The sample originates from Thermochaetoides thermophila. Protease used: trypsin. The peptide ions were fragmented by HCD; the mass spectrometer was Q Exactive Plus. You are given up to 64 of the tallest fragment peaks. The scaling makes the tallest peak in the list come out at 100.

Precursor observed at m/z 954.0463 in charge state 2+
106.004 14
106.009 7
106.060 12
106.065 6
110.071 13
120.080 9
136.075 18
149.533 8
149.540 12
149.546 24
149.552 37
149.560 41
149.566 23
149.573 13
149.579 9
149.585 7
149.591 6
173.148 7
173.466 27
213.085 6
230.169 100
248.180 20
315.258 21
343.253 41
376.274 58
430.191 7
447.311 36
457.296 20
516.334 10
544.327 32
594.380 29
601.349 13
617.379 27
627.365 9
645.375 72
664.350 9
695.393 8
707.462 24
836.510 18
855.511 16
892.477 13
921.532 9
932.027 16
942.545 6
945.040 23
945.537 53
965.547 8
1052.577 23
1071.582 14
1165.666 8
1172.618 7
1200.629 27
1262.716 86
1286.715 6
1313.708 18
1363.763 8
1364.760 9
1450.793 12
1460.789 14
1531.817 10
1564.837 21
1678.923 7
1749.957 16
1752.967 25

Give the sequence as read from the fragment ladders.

Charge 2+ and m/z 954.0463 put the neutral mass of the precursor at 1906.078 Da.

y ladder, starting at 19.018 for water plus a proton, read from the C-terminus:
y1 376.274: +357.256 = K(+229.16)
y2 447.311: +71.037 = A
y3 594.380: +147.069 = F
y4 707.462: +113.082 = L/I
y5 836.510: +129.048 = E
y6 965.547: +129.037 = E
y7 1052.577: +87.030 = S
y8 1165.666: +113.089 = L/I
y9 1262.716: +97.050 = P
y10 1363.763: +101.047 = T
y11 1450.793: +87.030 = S
y12 1564.837: +114.044 = N
MH+ exceeds the last y ion by 342.25, corresponding to L/I with the terminal +229.16

b ladder (N-terminus first), start = proton (1.007):
b1 343.253: +342.246 = L/I with the terminal +229.16
b2 457.296: +114.043 = N
b3 544.327: +87.031 = S
b4 645.375: +101.048 = T
b6 855.511: +210.136 = a gap consistent with L/I + P
b7 942.545: +87.034 = S
b8 1071.582: +129.037 = E
b9 1200.629: +129.047 = E
b10 1313.708: +113.079 = L/I
b11 1460.789: +147.081 = F
b12 1531.817: +71.028 = A
Last b -> MH+ - H2O (whole peptide): 357.26 = K(+229.16)

The peptide comes out as (tmt)-INSTPLSEELFAK(tmt), calculated mass 1906.082 Da. Caveat: nothing in these steps tells L from I.

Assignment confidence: 99%
Annotated peaks:
| m/z | ion |
|---|---|
| 120.080 | imm(F) |
| 230.169 | intact tag |
| 315.258 | a1 |
| 343.253 | b1 |
| 376.274 | y1 |
| 447.311 | y2 |
| 457.296 | b2 |
| 516.334 | a3 |
| 544.327 | b3 |
| 594.380 | y3 |
| 617.379 | a4 |
| 627.365 | b4-H2O |
| 645.375 | b4 |
| 707.462 | y4 |
| 836.510 | y5 |
| 855.511 | b6 |
| 942.545 | b7 |
| 945.040 | precursor-H2O²⁺ |
| 945.537 | precursor-NH3²⁺ |
| 965.547 | y6 |
| 1052.577 | y7 |
| 1071.582 | b8 |
| 1165.666 | y8 |
| 1200.629 | b9 |
| 1262.716 | y9 |
| 1313.708 | b10 |
| 1363.763 | y10 |
| 1364.760 | y10+i |
| 1450.793 | y11 |
| 1460.789 | b11 |
| 1531.817 | b12 |
| 1564.837 | y12 |